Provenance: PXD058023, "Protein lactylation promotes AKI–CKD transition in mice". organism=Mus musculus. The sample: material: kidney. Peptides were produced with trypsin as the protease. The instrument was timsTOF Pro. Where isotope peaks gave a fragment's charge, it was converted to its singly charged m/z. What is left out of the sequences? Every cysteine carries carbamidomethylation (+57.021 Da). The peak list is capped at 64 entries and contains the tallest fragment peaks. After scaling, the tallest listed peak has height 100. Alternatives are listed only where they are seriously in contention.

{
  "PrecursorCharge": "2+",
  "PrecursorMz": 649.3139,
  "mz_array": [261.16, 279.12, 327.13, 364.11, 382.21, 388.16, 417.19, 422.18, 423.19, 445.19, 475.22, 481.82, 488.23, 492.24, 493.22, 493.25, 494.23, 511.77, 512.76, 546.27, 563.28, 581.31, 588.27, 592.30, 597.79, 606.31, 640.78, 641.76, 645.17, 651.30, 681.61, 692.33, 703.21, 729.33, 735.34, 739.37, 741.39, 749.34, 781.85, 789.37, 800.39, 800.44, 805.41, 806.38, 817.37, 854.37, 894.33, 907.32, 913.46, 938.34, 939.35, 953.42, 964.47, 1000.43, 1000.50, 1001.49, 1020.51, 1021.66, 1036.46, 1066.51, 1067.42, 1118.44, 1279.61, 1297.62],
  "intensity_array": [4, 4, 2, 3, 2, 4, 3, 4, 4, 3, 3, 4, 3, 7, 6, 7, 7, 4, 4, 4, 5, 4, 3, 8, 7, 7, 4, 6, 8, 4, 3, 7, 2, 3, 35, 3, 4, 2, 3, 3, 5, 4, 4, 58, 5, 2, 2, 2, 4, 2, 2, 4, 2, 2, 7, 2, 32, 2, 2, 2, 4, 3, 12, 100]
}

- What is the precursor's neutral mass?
  1296.613 Da, the result of (m/z minus 1.00728) times 2.

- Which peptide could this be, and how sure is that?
  * NYK(hib)AELASCR	90%

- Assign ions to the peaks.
  422.18 [y3]; 475.22 [b3-NH3]; 492.24 [b3]; 493.22 [y4]; 563.28 [b4]; 592.30 [y9++]; 606.31 [y5]; 692.33 [b5]; 735.34 [y6]; 805.41 [b6]; 806.38 [y7]; 1020.51 [y8]; 1297.62 [parent]